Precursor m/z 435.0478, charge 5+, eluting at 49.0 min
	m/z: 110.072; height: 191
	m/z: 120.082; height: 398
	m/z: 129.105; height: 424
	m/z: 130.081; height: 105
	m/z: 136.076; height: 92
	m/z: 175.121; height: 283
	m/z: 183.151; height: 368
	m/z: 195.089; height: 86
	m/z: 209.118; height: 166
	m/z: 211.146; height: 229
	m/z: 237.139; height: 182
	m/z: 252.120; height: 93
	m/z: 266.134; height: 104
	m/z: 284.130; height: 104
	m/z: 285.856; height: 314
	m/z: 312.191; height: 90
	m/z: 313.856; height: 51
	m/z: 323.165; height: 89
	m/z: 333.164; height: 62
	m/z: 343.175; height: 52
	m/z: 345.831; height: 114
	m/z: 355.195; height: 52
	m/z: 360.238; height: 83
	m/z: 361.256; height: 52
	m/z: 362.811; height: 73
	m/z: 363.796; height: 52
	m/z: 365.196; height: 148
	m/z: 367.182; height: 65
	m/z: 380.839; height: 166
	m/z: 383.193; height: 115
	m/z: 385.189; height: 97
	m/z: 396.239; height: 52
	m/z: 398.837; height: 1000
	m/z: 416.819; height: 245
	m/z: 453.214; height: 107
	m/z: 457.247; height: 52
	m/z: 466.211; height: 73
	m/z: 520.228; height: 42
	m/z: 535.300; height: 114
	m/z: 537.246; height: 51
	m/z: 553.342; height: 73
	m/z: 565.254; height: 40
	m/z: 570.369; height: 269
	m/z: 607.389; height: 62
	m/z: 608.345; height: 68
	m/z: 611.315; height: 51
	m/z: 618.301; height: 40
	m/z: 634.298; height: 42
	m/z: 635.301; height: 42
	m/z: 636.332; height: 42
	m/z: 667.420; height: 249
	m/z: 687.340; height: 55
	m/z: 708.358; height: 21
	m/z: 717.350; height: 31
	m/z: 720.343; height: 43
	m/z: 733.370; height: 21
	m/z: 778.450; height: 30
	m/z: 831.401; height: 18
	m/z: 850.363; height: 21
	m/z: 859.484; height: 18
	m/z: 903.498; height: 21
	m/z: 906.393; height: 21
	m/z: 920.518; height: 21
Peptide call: PLTPADVHNVAFNKPPIGKR [90%]
Modifications: none
Elemental formula: C99H159N29O26
Calculated monoisotopic mass: 2170.2011 Da
Matched intensity: 32%
Backbone bonds with an ion: 6 of 19
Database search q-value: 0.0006
From protein: Cell wall synthesis protein Wag31 (Cgl2150, Q8NNN8)
Taxon: Corynebacterium glutamicum
Observed mass: 2170.203 Da
Annotated peaks:
	m/z: 110.072; height: 191; id: imm H
	m/z: 120.082; height: 398; id: imm F
	m/z: 129.105; height: 424; id: ?
	m/z: 130.081; height: 105; id: ?
	m/z: 136.076; height: 92; id: ?
	m/z: 175.121; height: 283; id: y(1)
	m/z: 183.151; height: 368; id: a(2)
	m/z: 195.089; height: 86; id: ?
	m/z: 209.118; height: 166; id: ?
	m/z: 211.146; height: 229; id: b(2)
	m/z: 237.139; height: 182; id: ?
	m/z: 252.120; height: 93; id: ?
	m/z: 266.134; height: 104; id: ?
	m/z: 284.130; height: 104; id: ?
	m/z: 285.856; height: 314; id: ?
	m/z: 312.191; height: 90; id: b(3)
	m/z: 313.856; height: 51; id: ?
	m/z: 323.165; height: 89; id: ?
	m/z: 333.164; height: 62; id: ?
	m/z: 343.175; height: 52; id: ?
	m/z: 345.831; height: 114; id: ?
	m/z: 355.195; height: 52; id: ?
	m/z: 360.238; height: 83; id: y(3)
	m/z: 361.256; height: 52; id: ?
	m/z: 362.811; height: 73; id: ?
	m/z: 363.796; height: 52; id: ?
	m/z: 365.196; height: 148; id: ?
	m/z: 367.182; height: 65; id: ?
	m/z: 380.839; height: 166; id: ?
	m/z: 383.193; height: 115; id: int(PADV)
	m/z: 385.189; height: 97; id: ?
	m/z: 396.239; height: 52; id: ?
	m/z: 398.837; height: 1000; id: ?
	m/z: 416.819; height: 245; id: ?
	m/z: 453.214; height: 107; id: ?
	m/z: 457.247; height: 52; id: ?
	m/z: 466.211; height: 73; id: ?
	m/z: 520.228; height: 42; id: ?
	m/z: 535.300; height: 114; id: ?
	m/z: 537.246; height: 51; id: ?
	m/z: 553.342; height: 73; id: y(5)-NH3
	m/z: 565.254; height: 40; id: ?
	m/z: 570.369; height: 269; id: y(5)
	m/z: 607.389; height: 62; id: ?
	m/z: 608.345; height: 68; id: ?
	m/z: 611.315; height: 51; id: ?
	m/z: 618.301; height: 40; id: ?
	m/z: 634.298; height: 42; id: int(PADVHN)
	m/z: 635.301; height: 42; id: ?
	m/z: 636.332; height: 42; id: ?
	m/z: 667.420; height: 249; id: y(6)
	m/z: 687.340; height: 55; id: ?
	m/z: 708.358; height: 21; id: ?
	m/z: 717.350; height: 31; id: ?
	m/z: 720.343; height: 43; id: ?
	m/z: 733.370; height: 21; id: ?
	m/z: 778.450; height: 30; id: ?
	m/z: 831.401; height: 18; id: ?
	m/z: 850.363; height: 21; id: ?
	m/z: 859.484; height: 18; id: ?
	m/z: 903.498; height: 21; id: ?
	m/z: 906.393; height: 21; id: ?
	m/z: 920.518; height: 21; id: ?

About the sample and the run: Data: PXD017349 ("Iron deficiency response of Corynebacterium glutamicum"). The sample derives from Corynebacterium glutamicum ATCC 13032. Digestion was done with trypsin. What were the spectra measured on? TripleTOF 6600.